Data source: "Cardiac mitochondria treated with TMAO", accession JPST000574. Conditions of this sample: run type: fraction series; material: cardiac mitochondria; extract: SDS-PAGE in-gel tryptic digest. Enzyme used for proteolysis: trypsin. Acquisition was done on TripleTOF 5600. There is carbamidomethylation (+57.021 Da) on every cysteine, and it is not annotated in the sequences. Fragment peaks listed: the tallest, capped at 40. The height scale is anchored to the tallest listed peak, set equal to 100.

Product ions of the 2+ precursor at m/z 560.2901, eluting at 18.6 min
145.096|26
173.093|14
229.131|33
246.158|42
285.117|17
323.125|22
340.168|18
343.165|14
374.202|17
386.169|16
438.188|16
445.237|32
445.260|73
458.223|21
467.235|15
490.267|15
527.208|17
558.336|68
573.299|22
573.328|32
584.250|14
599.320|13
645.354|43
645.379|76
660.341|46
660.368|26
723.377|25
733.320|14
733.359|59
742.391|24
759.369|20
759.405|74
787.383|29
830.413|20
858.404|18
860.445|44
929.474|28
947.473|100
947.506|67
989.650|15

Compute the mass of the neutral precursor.
Applying (m/z − 1.00728) × 2 yields 1118.566 Da.

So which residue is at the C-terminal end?
Arginine, i.e. R.

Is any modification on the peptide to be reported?
No modification to report.

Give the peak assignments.
145.10 → a2
173.09 → b2
229.13 → y2-NH3
246.16 → y2
343.17 → b4-H2O
445.26 → y4
558.34 → y5
645.38 → y6
742.39 → y7-NH3
759.41 → y7
860.45 → y8
929.47 → y9-H2O
947.51 → y9

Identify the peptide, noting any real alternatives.
TASTNSIAQAR
Posterior probability: 99%

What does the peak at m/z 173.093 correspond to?
You are looking at b2 at m/z 173.093, which corresponds to the first 2 residues (TA), charge 1+.

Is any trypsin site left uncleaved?
None present.

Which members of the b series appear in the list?
b2.